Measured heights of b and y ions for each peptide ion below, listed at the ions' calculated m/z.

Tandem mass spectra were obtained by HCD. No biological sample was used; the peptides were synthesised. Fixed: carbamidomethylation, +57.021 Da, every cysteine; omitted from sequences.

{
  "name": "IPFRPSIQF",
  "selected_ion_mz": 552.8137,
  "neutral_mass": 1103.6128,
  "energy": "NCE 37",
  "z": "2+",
  "mz": [166.086, 211.144, 294.145, 349.703, 358.213, 496.272, 514.314, 591.314, 698.398, 747.415, 811.482, 894.483, 939.541, 991.536],
  "rel_int": [100, 5, 5, 6, 14, 2, 6, 4, 47, 6, 14, 27, 13, 46],
  "ion": ["y1", "b2", "y2", "b6^2", "b3", "y8^2", "b4", "y5", "b6", "y6", "b7", "y7", "b8", "y8"]
}

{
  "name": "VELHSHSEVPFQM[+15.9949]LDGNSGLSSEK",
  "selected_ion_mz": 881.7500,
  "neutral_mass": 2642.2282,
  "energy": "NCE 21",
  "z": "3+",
  "mz": [363.187, 450.219, 509.751, 558.278, 627.288, 691.317, 695.841, 707.357, 769.359, 813.377, 825.901, 862.912, 878.421, 883.414, 919.427, 968.947, 993.448, 1018.495, 1097.515, 1106.532, 1253.568, 1262.616],
  "rel_int": [3, 7, 10, 3, 7, 10, 14, 3, 28, 100, 17, 7, 14, 14, 7, 3, 24, 62, 7, 14, 10, 3],
  "ion": ["y3", "y4", "b9^2", "b10^2", "y12^2", "y13^2", "b12^2", "y7", "b13^2", "y15^2", "b14^2", "y16^2", "y9", "b15^2", "b8", "b17^2", "y10", "b9", "b20^2", "y11", "y12", "b11"]
}

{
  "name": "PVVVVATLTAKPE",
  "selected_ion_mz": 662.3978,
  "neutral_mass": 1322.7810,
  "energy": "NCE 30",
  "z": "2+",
  "mz": [197.128, 245.113, 296.197, 373.208, 395.265, 444.245, 494.334, 545.293, 565.371, 658.377, 666.419, 759.425, 830.462, 929.530, 1028.599, 1127.667, 1226.735],
  "rel_int": [96, 77, 100, 20, 69, 8, 23, 15, 18, 9, 12, 18, 34, 33, 23, 28, 2],
  "ion": ["b2", "y2", "b3", "y3", "b4", "y4", "b5", "y5", "b6", "y6", "b7", "y7", "y8", "y9", "y10", "y11", "y12"]
}

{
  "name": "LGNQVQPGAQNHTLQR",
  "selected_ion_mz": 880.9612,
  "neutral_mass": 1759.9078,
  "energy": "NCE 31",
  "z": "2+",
  "mz": [175.119, 285.156, 303.178, 413.214, 416.262, 512.283, 517.309, 561.294, 640.341, 654.368, 674.858, 768.411, 824.419, 896.470, 967.507, 1024.528, 1121.581, 1249.640, 1348.708],
  "rel_int": [4, 5, 4, 14, 4, 12, 5, 6, 9, 5, 1, 5, 3, 4, 3, 6, 100, 26, 5],
  "ion": ["y1", "b3", "y2", "b4", "y3", "b5", "y4", "y10^2", "b6", "y5", "y12^2", "y6", "y15^2", "y7", "y8", "y9", "y10", "y11", "y12"]
}

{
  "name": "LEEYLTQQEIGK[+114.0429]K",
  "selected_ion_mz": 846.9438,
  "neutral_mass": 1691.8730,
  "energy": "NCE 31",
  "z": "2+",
  "mz": [147.113, 243.134, 372.177, 389.251, 446.272, 523.285, 535.240, 559.356, 579.828, 648.324, 661.359, 688.399, 725.880, 749.372, 790.402, 816.457, 877.430, 944.516, 1005.489, 1045.564, 1134.531, 1158.648, 1321.711, 1450.754],
  "rel_int": [14, 79, 74, 17, 69, 5, 31, 35, 4, 7, 7, 25, 6, 5, 5, 30, 4, 30, 4, 100, 3, 42, 17, 11],
  "ion": ["y1", "b2", "b3", "y2", "y3", "y8^2", "b4", "y4", "y9^2", "b5", "y10^2", "y5", "y11^2", "b6", "y12^2", "y6", "b7", "y7", "b8", "y8", "b9", "y9", "y10", "y11"]
}

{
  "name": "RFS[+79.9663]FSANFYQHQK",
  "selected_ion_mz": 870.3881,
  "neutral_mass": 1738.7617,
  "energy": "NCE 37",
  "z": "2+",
  "mz": [147.113, 275.171, 304.177, 412.230, 519.216, 540.289, 703.352, 850.421, 890.356, 964.464, 1037.424, 1122.533, 1200.487, 1328.546],
  "rel_int": [11, 38, 38, 100, 6, 12, 15, 9, 29, 7, 28, 9, 19, 24],
  "ion": ["y1", "y2", "b2", "y3", "b8^2", "y4", "y5", "y6", "b7", "y7", "b8", "y9", "b9", "b10"]
}

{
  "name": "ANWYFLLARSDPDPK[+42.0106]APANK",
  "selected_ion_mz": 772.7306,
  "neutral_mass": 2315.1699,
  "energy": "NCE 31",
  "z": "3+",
  "mz": [147.113, 186.087, 261.156, 332.193, 372.167, 384.224, 429.246, 490.264, 500.283, 535.230, 669.336, 670.388, 682.298, 704.863, 761.405, 767.441, 817.947, 882.468, 891.481, 973.013, 979.504, 1066.052, 1094.548, 1135.605, 1337.681, 1549.743],
  "rel_int": [8, 35, 22, 5, 38, 20, 100, 5, 24, 3, 8, 3, 2, 23, 26, 89, 28, 4, 62, 35, 31, 17, 5, 4, 12, 5],
  "ion": ["y1", "b2", "y2", "y3", "b3", "y7^2", "y4", "y9^2", "y5", "b4", "b11^2", "y6", "b5", "y13^2", "y14^2", "y7", "y15^2", "y8", "y16^2", "y17^2", "b8", "y18^2", "y10", "b9", "y12", "b13"]
}

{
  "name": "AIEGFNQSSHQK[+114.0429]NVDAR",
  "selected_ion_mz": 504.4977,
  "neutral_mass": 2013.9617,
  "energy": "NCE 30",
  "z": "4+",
  "mz": [175.119, 185.128, 246.156, 314.171, 361.183, 371.193, 408.720, 460.251, 472.749, 499.910, 541.279, 548.933, 567.940, 574.294, 584.794, 610.954, 628.311, 692.340, 749.361, 816.432, 822.896, 851.406, 915.927, 944.491],
  "rel_int": [12, 42, 38, 3, 30, 4, 4, 18, 5, 7, 26, 3, 6, 33, 38, 5, 100, 31, 72, 10, 11, 19, 4, 12],
  "ion": ["y1", "b2", "y2", "b3", "y3", "b4", "y6^2", "y4", "y7^2", "y12^3", "y8^2", "y13^3", "y14^3", "y5", "y9^2", "y15^3", "y10^2", "y11^2", "y12^2", "y6", "y13^2", "y14^2", "y15^2", "y7"]
}

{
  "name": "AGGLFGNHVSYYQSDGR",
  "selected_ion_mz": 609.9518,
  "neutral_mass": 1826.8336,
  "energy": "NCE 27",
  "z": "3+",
  "mz": [129.066, 175.119, 186.087, 232.140, 299.171, 347.167, 363.164, 434.199, 446.240, 552.267, 562.258, 606.276, 663.297, 691.808, 725.321, 754.363, 765.342, 821.884, 850.395, 878.906, 888.385, 940.464, 975.417, 1074.485, 1103.527, 1266.590],
  "rel_int": [7, 1, 12, 22, 10, 8, 5, 25, 4, 1, 20, 8, 3, 30, 12, 4, 100, 8, 25, 28, 8, 4, 33, 9, 6, 3],
  "ion": ["b2", "y1", "b3", "y2", "b4", "y3", "y6^2", "y4", "b5", "b11^2", "y5", "y10^2", "y11^2", "y12^2", "y6", "b8", "y13^2", "y14^2", "y15^2", "y16^2", "y7", "b10", "y8", "y9", "b11", "b12"]
}

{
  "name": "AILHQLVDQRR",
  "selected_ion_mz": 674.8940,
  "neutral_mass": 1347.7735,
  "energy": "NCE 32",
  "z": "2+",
  "mz": [175.119, 185.128, 331.220, 435.271, 457.762, 459.279, 526.291, 563.330, 582.833, 639.375, 673.374, 676.414, 775.482, 786.458, 890.509, 914.517, 1018.568, 1051.576, 1174.669],
  "rel_int": [100, 26, 5, 29, 6, 98, 59, 44, 57, 9, 8, 30, 19, 14, 63, 12, 6, 7, 26],
  "ion": ["y1", "b2", "y2", "b4", "y7^2", "y3", "y8^2", "b5", "y9^2", "y10^2", "y5", "b6", "b7", "y6", "b8", "y7", "b9", "y8", "b10"]
}

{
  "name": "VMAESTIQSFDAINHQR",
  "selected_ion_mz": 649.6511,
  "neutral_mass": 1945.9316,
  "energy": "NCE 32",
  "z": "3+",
  "mz": [175.119, 231.116, 277.643, 302.153, 303.178, 334.185, 369.704, 427.217, 431.196, 440.236, 500.752, 544.268, 554.279, 608.297, 619.276, 664.839, 667.363, 715.363, 732.360, 738.401, 758.879, 823.400, 853.427, 858.919, 860.418, 924.439, 1000.496, 1087.528, 1215.587, 1328.671, 1429.718, 1516.750],
  "rel_int": [20, 100, 2, 23, 26, 2, 5, 3, 5, 25, 5, 14, 58, 24, 1, 23, 24, 17, 2, 51, 38, 25, 46, 64, 9, 12, 30, 76, 52, 10, 2, 3],
  "ion": ["y1", "b2", "y4^2", "b3", "y2", "y5^2", "y6^2", "y7^2", "b4", "y3", "y8^2", "y9^2", "y4", "y10^2", "b6", "y11^2", "y5", "y12^2", "b7", "y6", "y13^2", "y14^2", "y7", "y15^2", "b8", "y16^2", "y8", "y9", "y10", "y11", "y12", "y13"]
}

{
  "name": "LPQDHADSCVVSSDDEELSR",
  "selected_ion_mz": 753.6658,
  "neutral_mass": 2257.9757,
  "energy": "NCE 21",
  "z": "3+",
  "mz": [175.119, 262.151, 375.235, 389.180, 475.707, 504.278, 512.711, 519.223, 562.245, 568.757, 611.780, 618.291, 633.320, 655.296, 698.306, 698.812, 748.347, 756.325, 777.353, 813.839, 863.374, 864.385, 878.360, 942.881, 950.406, 999.423, 1024.415, 1024.927, 1037.438, 1042.939, 1073.453, 1123.484, 1136.507, 1222.552, 1235.575, 1309.584],
  "rel_int": [3, 9, 6, 1, 3, 5, 23, 19, 86, 21, 71, 4, 7, 22, 1, 5, 30, 9, 3, 6, 23, 11, 4, 4, 40, 4, 8, 1, 100, 2, 2, 25, 35, 9, 3, 1],
  "ion": ["y1", "y2", "y3", "b7^2", "y8^2", "y4", "b9^2", "y9^2", "b10^2", "y10^2", "b11^2", "y11^2", "y5", "b12^2", "y12^2", "b13^2", "y6", "b14^2", "b7", "b15^2", "y7", "b8", "b16^2", "b17^2", "y8", "b18^2", "b9", "y18^2", "y9", "b19^2", "y19^2", "b10", "y10", "b11", "y11", "b12"]
}

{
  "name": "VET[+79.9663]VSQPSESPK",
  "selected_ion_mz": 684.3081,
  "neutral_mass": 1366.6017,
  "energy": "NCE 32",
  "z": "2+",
  "mz": [147.113, 229.118, 244.166, 331.198, 410.132, 460.240, 547.272, 644.325, 772.384, 859.416, 958.484, 1139.498],
  "rel_int": [3, 25, 18, 16, 15, 3, 5, 100, 11, 95, 15, 5],
  "ion": ["y1", "b2", "y2", "y3", "b3", "y4", "y5", "y6", "y7", "y8", "y9", "y10"]
}